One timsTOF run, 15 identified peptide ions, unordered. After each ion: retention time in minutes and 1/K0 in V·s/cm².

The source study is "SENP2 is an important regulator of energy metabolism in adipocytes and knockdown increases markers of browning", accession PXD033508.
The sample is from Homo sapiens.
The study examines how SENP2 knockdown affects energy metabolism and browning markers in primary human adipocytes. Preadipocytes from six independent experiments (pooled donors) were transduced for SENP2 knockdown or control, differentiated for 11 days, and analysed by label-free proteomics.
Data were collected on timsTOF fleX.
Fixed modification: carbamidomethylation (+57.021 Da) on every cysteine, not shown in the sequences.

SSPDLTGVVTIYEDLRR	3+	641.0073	65.9	0.868
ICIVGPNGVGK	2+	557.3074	22.2	0.858
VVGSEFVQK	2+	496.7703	12.4	0.790
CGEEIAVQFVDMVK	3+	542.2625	64.7	0.795
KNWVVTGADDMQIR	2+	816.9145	32.7	1.026
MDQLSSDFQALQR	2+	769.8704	42.4	1.008
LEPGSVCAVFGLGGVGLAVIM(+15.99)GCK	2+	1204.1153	79.5	1.271
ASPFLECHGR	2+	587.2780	7.9	0.856
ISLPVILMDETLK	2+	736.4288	78.5	0.987
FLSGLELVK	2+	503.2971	47.0	0.821
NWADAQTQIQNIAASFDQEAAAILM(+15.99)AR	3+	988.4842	80.8	1.140
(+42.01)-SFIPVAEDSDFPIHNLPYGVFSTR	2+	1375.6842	79.5	1.422
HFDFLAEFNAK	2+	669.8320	52.2	0.938
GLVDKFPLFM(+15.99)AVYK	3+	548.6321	62.8	0.761
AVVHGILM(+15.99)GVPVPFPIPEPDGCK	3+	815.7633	65.4	0.905